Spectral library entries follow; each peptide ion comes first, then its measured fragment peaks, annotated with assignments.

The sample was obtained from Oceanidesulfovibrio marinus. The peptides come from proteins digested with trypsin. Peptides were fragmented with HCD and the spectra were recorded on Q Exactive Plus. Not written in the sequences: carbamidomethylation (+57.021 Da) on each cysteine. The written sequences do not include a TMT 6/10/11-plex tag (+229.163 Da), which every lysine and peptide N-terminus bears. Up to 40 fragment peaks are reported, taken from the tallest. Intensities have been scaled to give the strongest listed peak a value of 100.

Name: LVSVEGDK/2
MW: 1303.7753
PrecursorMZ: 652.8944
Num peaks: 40
101.071 7
110.072 12
136.076 11
167.055 7
175.119 15
201.087 7
230.170 48 intact tag
239.094 6
248.181 17
267.100 8
315.259 9 a(1)
343.254 28 b(1)
355.069 7
359.028 20
361.026 11
376.275 64 y(1)
437.229 9
442.322 15 b(2)
446.234 10
493.772 7
529.354 7 b(3)
546.380 13
548.323 9 y(3)
621.372 100
643.892 8 prec-H2O++
677.368 7 y(4)
718.430 7
730.393 7
757.465 6 b(5)
790.411 9
829.464 6
863.468 12 y(6)
873.450 16
891.462 19
927.423 6
929.514 12 b(7)
962.536 12 y(7)
1004.545 11
1146.664 8
1147.662 15
Confidence: very high, 99%

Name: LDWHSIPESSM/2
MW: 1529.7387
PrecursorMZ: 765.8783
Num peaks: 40
150.058 16 y(1)
159.091 9 imm(W)
175.071 9 internal SS
199.108 27 internal PE-CO
227.102 75 internal PE
230.170 20 intact tag
237.090 10 y(2)
296.124 10 internal PES-H2O
313.175 8
314.134 47 internal PES
324.122 12 y(3)
343.254 11 b(1)
365.145 8
376.275 9
377.216 17
383.155 16
391.213 22
401.166 18 internal PESS
420.731 9
425.724 63 b(5)-H2O++
434.729 62 b(5)++
456.338 14
458.281 45 b(2)
468.269 11
477.274 9
482.266 26 b(6)-H2O++
491.271 12 b(6)++
514.197 7
532.207 17 y(5)-H2O
550.217 100 y(5)
604.318 9 b(8)++
644.360 16 b(3)
753.426 8 a(4)
781.419 26 b(4)
840.457 7 a(5)
850.440 31 b(5)-H2O
868.451 59 b(5)
953.540 17 a(6)
963.525 33 b(6)-H2O
981.535 37 b(6)
Confidence: very high, 99%